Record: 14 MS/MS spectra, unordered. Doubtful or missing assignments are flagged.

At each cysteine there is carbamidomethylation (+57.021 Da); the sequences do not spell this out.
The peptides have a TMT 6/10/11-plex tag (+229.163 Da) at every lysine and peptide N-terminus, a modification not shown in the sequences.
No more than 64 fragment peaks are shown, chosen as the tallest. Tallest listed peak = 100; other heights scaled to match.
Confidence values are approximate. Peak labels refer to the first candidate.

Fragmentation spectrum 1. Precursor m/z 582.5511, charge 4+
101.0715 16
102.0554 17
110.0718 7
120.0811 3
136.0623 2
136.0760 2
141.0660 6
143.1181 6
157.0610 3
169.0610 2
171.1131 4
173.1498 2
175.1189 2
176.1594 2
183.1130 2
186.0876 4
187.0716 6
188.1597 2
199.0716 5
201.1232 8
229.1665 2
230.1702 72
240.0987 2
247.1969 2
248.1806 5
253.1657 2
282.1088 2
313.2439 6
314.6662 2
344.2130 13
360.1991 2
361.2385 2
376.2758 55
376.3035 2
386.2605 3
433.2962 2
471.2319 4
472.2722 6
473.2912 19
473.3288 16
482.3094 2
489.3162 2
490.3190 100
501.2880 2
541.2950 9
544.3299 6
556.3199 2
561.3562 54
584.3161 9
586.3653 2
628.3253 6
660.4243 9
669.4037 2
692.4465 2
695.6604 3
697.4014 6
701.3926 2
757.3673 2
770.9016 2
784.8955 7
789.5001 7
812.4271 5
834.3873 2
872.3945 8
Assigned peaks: -
Best candidate: unassigned

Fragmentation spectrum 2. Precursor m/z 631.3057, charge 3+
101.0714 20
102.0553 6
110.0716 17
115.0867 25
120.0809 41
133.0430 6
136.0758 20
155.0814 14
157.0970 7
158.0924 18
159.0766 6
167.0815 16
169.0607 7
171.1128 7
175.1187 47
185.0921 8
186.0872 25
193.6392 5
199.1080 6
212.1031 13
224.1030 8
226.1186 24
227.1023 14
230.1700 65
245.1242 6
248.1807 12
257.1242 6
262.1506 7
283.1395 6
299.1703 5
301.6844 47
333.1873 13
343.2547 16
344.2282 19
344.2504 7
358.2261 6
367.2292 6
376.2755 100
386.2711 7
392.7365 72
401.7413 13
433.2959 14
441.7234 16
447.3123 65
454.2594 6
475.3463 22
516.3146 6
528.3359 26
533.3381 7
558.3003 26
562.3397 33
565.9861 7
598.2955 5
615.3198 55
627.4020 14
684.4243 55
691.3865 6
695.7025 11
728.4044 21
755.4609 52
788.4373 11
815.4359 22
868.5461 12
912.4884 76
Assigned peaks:
175.1187: y1 +R
262.1506: y2 +S
333.1873: y3 +A
558.3003: y5 +PQ
615.3198: y6 +G
728.4044: y7 +L
815.4359: y8 +S
912.4884: y9 +P
386.2711: b1 +R
193.6392: b1++
533.3381: b2 +F
158.0924: y1-NH3
245.1242: y2-NH3
598.2955: y6-NH3
516.3146: b2-NH3
301.6844: b3-H3PO4++
358.2261: b4-H3PO4++
441.7234: b5-H3PO4++
283.1395: int(GPQ)
101.0714: immonium Q
120.0809: immonium F
230.1700: cleaved tag
Best candidate: RFS(ph)LS(ph)PSLGPQASR, 99%
Elemental formula: C73[13C]4H129N22[15N]O28P2
Monoisotopic mass: 1890.8957 Da

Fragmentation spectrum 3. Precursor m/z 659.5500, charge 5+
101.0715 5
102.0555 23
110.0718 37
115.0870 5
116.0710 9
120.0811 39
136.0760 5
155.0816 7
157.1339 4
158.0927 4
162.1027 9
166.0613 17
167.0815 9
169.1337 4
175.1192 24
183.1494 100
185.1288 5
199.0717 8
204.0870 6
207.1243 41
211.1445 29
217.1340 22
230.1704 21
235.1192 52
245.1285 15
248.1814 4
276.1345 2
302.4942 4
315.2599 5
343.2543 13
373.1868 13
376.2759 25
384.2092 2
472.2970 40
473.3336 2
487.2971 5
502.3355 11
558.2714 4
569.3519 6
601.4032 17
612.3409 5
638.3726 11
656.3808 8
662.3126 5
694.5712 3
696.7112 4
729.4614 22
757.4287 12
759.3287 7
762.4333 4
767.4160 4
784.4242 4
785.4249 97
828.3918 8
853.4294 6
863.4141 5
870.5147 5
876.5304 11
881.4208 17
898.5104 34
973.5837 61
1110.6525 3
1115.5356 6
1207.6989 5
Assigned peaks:
175.1192: y1 +R
502.3355: y4 +TLL
601.4032: y5 +V
729.4614: y6 +Q
876.5304: y7 +F
973.5837: y8 +P
487.2971: y8++
1110.6525: y9 +H
1207.6989: y10 +P
343.2543: b1 +I
472.2970: b2 +E
569.3519: b3 +P
656.3808: b4 +S
785.4249: b5 +E
898.5104: b6 +L
158.0927: y1-NH3
638.3726: b4-H2O
767.4160: b5-H2O
315.2599: a1
757.4287: a5
870.5147: a6
155.0816: int(PG)
183.1494: int(LP-CO)
207.1243: int(PH-CO)
211.1445: int(LP)
217.1340: int(PF-CO)
235.1192: int(PH)
245.1285: int(PF)
276.1345: int(FQ)
373.1868: int(PFQ)
101.0715: immonium Q
102.0555: immonium E
110.0718: immonium H
120.0811: immonium F
230.1704: cleaved tag
Best candidate: IEPSELPLPGGGNRSSS(ph)VPHPFQVTLLR, 35%; IEPSELPLPGGGNRS(ph)SSVPHPFQVTLLR, 30%; IEPSELPLPGGGNRSS(ph)SVPHPFQVTLLR, 30%
The peaks do not settle the modification site.

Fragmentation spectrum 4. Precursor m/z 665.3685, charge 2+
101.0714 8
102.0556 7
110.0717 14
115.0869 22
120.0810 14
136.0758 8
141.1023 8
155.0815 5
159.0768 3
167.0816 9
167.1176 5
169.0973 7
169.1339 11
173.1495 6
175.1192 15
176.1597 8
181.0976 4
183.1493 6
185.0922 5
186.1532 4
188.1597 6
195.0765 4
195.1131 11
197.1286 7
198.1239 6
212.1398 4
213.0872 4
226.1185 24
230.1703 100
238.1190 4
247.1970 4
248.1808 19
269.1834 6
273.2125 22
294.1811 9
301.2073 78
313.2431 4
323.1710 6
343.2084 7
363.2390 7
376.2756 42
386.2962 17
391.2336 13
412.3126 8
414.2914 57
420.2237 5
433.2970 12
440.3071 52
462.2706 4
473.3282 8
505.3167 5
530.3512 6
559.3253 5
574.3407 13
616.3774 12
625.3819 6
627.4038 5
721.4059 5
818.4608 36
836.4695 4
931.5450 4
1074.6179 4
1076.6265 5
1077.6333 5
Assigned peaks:
376.2756: y1 +K
505.3167: y2 +E
301.2073: b1 +A
414.2914: b2 +L
574.3407: y3-H3PO4
721.4059: y4-H3PO4
818.4608: y5-H3PO4
931.5450: y6-H3PO4
273.2125: a1
386.2962: a2
616.3774: precursor-H3PO4++
102.0556: immonium E
120.0810: immonium F
230.1703: cleaved tag
Best candidate: ALPFS(ph)EK, 90%
Elemental formula: C53[13C]8H99N10[15N]2O18P
Monoisotopic mass: 1328.7147 Da

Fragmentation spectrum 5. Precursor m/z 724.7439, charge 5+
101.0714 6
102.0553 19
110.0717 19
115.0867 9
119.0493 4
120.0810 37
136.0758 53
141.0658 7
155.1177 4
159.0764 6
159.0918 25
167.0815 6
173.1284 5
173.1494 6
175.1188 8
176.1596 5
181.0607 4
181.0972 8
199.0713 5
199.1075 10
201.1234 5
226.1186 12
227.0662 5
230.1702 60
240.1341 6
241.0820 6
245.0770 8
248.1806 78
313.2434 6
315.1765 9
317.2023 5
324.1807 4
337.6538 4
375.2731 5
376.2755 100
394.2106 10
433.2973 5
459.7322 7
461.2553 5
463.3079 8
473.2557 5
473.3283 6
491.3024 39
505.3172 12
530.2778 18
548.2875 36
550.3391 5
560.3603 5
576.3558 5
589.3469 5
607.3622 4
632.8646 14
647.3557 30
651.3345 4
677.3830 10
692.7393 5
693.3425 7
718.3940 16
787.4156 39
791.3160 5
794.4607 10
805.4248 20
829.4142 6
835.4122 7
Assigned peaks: -
Best candidate: not identified

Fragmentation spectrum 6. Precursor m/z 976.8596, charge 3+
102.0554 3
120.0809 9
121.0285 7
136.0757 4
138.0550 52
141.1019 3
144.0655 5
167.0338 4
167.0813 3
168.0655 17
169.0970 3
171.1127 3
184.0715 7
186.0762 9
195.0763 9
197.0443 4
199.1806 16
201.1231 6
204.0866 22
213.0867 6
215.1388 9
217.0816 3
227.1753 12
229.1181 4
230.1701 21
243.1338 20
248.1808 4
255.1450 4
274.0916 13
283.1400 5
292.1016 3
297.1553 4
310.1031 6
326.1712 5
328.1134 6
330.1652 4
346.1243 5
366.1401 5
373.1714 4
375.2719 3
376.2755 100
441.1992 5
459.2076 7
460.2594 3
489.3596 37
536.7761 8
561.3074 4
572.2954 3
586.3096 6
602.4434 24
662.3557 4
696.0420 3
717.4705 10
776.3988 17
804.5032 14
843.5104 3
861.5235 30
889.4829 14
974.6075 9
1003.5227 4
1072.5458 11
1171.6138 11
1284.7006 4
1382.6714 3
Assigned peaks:
376.2755: y1 +K
489.3596: y2 +L
602.4434: y3 +L
717.4705: y4 +D
804.5032: y5 +S
861.5235: y6 +G
974.6075: y7 +I
460.2594: b2 +TE
561.3074: b3 +T
662.3557: b4 +T
776.3988: b5 +N
889.4829: b6 +I
1003.5227: b7 +N
1382.6714: b10 +S(ph)VI
843.5104: y6-H2O
1072.5458: b8-H3PO4
1171.6138: b9-H3PO4
1284.7006: b10-H3PO4
171.1127: int(IG)
199.1806: int(II-CO)
201.1231: int(DI-CO)
215.1388: int(IE-CO)
217.0816: int(TD)
227.1753: int(II)
229.1181: int(DI)
243.1338: int(IE)
328.1134: int(ETD-H2O)
330.1652: int(TDI)
346.1243: int(ETD)
373.1714: int(IGSD)
459.2076: int(IETD)
102.0554: immonium E
230.1701: cleaved tag
Best candidate: TETTNINS(ph)VIIETDIIGSDLLK as its M+1 isotope, 99%
Elemental formula: C119[13C]8H218N27[15N]2O46P
Monoisotopic mass: 2926.5557 Da

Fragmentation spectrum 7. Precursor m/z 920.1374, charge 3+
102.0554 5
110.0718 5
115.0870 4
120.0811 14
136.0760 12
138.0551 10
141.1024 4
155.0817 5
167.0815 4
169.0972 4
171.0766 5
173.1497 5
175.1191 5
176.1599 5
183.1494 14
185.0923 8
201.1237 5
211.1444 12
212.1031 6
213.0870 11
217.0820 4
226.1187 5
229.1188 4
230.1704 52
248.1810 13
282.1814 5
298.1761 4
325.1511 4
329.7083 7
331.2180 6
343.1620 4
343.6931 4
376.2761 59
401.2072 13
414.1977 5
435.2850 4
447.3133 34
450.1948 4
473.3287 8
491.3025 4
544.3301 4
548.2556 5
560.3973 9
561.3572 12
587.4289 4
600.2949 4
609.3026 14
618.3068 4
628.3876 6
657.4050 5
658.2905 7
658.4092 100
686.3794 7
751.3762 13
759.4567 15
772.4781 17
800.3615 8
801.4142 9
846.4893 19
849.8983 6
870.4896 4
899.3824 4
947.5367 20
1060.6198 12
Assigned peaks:
376.2761: y1 +K
447.3133: y2 +A
561.3572: y3 +N
658.4092: y4 +P
329.7083: y4++
759.4567: y5 +T
846.4893: y6 +S
947.5367: y7 +T
1060.6198: y8 +L
899.3824: b6
450.1948: b6++
658.2905: b10++
800.3615: b13++ +LGN
849.8983: b14++ +V
544.3301: y3-NH3
686.3794: b5-H3PO4
343.6931: b5-H3PO4++
401.2072: b6-H3PO4++
548.2556: b8-H2O++
609.3026: b10-H3PO4++
751.3762: b13-H3PO4++
201.1237: int(DI-CO)
212.1031: int(PN)
229.1188: int(DI)
230.1704: cleaved tag
Best candidate: SGRSS(ph)DITSDLGNVLTSTPNAK, 45%; SGRS(ph)SDITSDLGNVLTSTPNAK, 30%; S(ph)GRSSDITSDLGNVLTSTPNAK, 25%
The peaks do not settle the modification site.

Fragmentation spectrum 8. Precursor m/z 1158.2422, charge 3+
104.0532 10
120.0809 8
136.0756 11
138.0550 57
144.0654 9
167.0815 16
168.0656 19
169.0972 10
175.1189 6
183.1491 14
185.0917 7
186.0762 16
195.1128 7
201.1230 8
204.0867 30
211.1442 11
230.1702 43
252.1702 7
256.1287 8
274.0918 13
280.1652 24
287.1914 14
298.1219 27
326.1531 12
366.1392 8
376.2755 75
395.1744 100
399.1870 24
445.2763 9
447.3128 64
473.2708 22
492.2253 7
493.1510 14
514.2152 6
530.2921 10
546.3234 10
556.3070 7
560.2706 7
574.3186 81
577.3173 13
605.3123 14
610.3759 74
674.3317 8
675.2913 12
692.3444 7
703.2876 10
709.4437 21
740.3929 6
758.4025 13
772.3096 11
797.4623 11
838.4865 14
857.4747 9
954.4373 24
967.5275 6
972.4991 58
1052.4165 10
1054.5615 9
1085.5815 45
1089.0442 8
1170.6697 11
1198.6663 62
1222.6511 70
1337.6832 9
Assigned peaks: -
Best candidate: not identified

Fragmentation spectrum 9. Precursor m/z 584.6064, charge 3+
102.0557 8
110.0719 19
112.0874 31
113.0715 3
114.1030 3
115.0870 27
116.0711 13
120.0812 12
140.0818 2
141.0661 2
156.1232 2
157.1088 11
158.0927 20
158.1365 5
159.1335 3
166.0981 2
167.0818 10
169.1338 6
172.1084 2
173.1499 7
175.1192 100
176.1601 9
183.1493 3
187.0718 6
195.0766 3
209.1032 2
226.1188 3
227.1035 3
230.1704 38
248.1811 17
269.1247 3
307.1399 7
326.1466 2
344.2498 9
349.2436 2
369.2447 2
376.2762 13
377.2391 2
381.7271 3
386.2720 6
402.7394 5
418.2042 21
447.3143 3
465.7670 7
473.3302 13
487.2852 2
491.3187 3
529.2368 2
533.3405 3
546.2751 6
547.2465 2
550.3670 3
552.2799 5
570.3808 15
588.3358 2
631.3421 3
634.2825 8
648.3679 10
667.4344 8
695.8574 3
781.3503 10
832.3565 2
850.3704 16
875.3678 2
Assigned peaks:
175.1192: y1 +R
418.2042: y4 +GGE
547.2465: y5 +E
634.2825: y6 +S
781.3503: y7 +F
377.2391: b1 +F
533.3405: b2 +R
648.3679: b3 +D
402.7394: b4++ +R
157.1088: y1-H2O
158.0927: y1-NH3
529.2368: y5-H2O
850.3704: y8-H3PO4
631.3421: b3-NH3
349.2436: a1
102.0557: immonium E
112.0874: immonium R-NH3
120.0812: immonium F
230.1704: cleaved tag
Best candidate: FRDRS(ph)FSEGGER, 95%
Elemental formula: C68[13C]4H112N22[15N]O26P
Monoisotopic mass: 1750.7991 Da

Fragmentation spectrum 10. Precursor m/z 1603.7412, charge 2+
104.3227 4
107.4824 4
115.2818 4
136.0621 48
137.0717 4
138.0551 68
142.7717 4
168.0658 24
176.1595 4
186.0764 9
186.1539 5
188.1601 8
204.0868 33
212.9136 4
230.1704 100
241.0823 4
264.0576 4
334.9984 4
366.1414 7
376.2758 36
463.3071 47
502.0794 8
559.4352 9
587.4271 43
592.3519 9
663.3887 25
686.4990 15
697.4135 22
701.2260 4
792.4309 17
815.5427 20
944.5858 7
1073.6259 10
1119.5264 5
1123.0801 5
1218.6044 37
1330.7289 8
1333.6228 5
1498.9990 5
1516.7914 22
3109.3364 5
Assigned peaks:
376.2758: y1 +K
463.3071: y2 +S
592.3519: y3 +E
663.3887: y4 +A
792.4309: y5 +E
587.4271: b1 +K
686.4990: b2 +V
815.5427: b3 +E
944.5858: b4 +E
1073.6259: b5 +E
1330.7289: b7 +QE
1516.7914: b9 +AD
1218.6044: y9-H3PO4
1333.6228: y10-H3PO4
559.4352: a1
230.1704: cleaved tag
Best candidate: KVEEEQEADEEDVS(ph)EEEAESK as its M+1 isotope, 99%
Elemental formula: C121[13C]12H213N27[15N]3O58P
Monoisotopic mass: 3204.4691 Da

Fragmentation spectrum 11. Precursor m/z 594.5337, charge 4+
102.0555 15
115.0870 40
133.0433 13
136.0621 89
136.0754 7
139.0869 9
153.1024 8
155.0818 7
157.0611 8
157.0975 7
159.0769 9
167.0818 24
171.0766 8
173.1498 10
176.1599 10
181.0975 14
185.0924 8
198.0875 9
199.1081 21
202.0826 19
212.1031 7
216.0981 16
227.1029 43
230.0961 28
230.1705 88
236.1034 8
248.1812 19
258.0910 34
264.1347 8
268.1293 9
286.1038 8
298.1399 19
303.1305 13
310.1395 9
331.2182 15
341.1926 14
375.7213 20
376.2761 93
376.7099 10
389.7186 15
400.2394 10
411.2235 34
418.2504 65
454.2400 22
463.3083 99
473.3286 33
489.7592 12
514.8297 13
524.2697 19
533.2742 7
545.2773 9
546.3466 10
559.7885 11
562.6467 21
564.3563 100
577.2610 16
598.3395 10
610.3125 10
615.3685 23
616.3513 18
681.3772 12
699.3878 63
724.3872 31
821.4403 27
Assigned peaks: -
Best candidate: unknown

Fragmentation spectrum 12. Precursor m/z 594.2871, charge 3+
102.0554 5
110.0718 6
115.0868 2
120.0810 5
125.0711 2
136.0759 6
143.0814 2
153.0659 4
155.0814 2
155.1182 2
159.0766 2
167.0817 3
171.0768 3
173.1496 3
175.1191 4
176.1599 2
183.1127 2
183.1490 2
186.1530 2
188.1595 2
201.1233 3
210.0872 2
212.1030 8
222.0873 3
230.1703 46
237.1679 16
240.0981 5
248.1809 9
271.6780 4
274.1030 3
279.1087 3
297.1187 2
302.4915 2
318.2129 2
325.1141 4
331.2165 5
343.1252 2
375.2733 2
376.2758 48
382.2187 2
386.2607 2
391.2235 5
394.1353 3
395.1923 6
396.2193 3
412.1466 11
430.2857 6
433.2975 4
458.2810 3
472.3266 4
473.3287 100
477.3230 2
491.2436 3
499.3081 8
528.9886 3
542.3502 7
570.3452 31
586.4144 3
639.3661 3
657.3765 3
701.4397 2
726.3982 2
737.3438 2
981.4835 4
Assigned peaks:
376.2758: y1 +K
473.3287: y2 +P
237.1679: y2++
586.4144: y3 +L
701.4397: y4 +D
331.2165: b1 +T
430.2857: b2 +V
499.3081: b3-H3PO4
570.3452: b4-H3PO4
657.3765: b5-H3PO4
737.3438: b5-H2O
159.0766: int(AS)
274.1030: int(TGD)
230.1703: cleaved tag
Best candidate: TVS(ph)ASS(ph)TGDLPK, 55%; TVS(ph)ASST(ph)GDLPK, 25%; TVS(ph)AS(ph)STGDLPK, 10%
The peaks do not settle the modification site.

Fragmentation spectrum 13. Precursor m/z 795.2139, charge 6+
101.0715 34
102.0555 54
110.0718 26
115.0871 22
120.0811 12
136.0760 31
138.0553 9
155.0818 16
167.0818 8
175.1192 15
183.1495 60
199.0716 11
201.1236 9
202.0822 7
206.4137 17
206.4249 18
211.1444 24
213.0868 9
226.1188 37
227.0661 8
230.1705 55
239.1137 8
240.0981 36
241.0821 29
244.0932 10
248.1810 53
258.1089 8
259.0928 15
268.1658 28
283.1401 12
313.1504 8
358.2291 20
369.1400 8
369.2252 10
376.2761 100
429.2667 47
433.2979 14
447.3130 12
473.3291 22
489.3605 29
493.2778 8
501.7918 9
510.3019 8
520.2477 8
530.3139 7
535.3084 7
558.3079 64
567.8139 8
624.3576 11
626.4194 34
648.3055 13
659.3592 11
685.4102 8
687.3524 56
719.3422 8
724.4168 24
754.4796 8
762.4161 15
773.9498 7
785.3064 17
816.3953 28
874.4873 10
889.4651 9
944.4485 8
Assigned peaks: -
Best candidate: none found

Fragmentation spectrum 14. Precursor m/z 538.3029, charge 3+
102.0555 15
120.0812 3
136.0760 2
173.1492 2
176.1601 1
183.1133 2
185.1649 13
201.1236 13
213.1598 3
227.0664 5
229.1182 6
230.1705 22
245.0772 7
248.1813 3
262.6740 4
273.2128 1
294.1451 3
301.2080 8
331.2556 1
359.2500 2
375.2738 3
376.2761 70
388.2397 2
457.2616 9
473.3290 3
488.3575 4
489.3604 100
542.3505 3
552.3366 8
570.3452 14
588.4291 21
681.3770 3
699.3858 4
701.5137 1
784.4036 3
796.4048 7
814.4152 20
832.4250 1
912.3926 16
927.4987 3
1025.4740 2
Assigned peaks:
376.2761: y1 +K
489.3604: y2 +L
588.4291: y3 +V
701.5137: y4 +L
301.2080: b1 +A
388.2397: b2 +S
912.3926: b6
1025.4740: b7 +L
359.2500: y1-NH3
457.2616: b3-H3PO4
570.3452: b4-H3PO4
699.3858: b5-H3PO4
814.4152: b6-H3PO4
927.4987: b7-H3PO4
273.2128: a1
185.1649: int(LV-CO)
201.1236: int(DL-CO)
213.1598: int(LV)
227.0664: int(ED-H2O)
229.1182: int(DL)
245.0772: int(ED)
102.0555: immonium E
230.1705: cleaved tag
Best candidate: ASS(ph)LEDLVLK, 90%
Elemental formula: C63[13C]8H124N13[15N]2O24P
Monoisotopic mass: 1611.8890 Da

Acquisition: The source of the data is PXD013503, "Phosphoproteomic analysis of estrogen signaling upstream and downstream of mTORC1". Sample organism: Homo sapiens. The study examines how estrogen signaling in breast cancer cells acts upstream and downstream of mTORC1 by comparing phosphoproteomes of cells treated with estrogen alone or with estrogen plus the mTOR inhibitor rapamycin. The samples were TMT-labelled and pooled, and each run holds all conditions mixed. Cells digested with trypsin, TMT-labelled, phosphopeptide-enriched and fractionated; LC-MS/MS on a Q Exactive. Tandem mass spectra were obtained on Q Exactive.